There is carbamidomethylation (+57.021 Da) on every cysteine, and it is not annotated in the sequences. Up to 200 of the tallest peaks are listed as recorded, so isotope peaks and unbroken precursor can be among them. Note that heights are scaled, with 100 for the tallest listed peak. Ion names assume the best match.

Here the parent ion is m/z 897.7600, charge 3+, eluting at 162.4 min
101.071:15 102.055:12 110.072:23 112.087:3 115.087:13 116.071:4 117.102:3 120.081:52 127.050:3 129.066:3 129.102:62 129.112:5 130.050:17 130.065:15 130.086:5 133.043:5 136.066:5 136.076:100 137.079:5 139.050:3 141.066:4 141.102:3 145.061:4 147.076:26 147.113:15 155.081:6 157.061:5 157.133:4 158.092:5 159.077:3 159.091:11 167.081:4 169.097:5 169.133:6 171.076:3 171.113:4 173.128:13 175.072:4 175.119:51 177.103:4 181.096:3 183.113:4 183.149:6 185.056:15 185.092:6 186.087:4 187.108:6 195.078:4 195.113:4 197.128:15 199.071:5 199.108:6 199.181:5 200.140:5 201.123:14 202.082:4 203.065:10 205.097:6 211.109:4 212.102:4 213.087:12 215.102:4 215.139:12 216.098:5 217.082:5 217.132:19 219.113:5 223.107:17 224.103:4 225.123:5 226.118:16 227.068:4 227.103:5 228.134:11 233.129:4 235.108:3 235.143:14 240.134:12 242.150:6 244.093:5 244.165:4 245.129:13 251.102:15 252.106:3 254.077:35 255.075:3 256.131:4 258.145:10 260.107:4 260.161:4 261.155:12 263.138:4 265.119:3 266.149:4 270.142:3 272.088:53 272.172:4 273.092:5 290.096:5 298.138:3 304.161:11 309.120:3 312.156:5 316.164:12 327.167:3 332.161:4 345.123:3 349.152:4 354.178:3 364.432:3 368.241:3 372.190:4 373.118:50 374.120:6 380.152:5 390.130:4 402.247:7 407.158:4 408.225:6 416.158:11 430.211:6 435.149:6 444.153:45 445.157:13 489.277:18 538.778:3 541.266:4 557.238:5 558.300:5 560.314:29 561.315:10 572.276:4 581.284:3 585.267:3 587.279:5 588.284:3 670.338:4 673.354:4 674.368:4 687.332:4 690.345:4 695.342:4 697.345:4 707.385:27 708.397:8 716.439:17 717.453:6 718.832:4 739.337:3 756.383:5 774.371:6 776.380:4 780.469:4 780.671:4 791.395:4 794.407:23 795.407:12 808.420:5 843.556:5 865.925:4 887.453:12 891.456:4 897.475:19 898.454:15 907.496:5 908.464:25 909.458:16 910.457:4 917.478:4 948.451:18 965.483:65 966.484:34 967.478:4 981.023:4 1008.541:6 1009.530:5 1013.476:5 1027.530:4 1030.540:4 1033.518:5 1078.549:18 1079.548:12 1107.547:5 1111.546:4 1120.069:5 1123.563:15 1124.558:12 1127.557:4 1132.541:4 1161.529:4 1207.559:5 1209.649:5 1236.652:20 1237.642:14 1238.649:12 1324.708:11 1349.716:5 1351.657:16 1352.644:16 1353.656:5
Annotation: 175.119 y1 +R; 402.247 y3 +NI; 489.277 y4 +S; 560.314 y5 +A; 707.385 y6 +F; 794.407 y7 +S; 908.464 y8 +N; 965.483 y9 +G; 1078.549 y10 +L; 1351.657 y13 +GSE; 776.380 y15^2+ +SI; 203.065 b2 +DS; 290.096 b3 +S; 158.092 y1-17; 690.345 y6-17; 948.451 y9-17; 185.056 b2-18; 272.088 b3-18; 435.149 b4-18; 175.072 a2; 240.134 internal-SIG-18; 258.145 internal-SIG; 316.164 internal-PFA; 349.152 internal-NSF; 558.300 internal-PFANK; 102.055 immonium E; 112.087 immonium R-17; 120.081 immonium F; 129.112 immonium R; 136.076 immonium Y; 137.079 immonium Y isotope; 273.092 b3-18 isotope; 561.315 y5 isotope; 795.407 y7 isotope; 966.484 y9 isotope; 1079.548 y10 isotope
Candidates, best first:
1. DSSYPFANKESIGSELGNSFASNIR picked at isotope +1 (about even)
2. DSSYPFAN(deam)KESIGSELGNSFASNIR (less likely)
Either deamidation, or the instrument picked a heavier isotope.
Taxon: Homo sapiens

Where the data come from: This sample is of Homo sapiens origin. Proteins were proteolysed with trypsin. MS2 fragmentation method: HCD.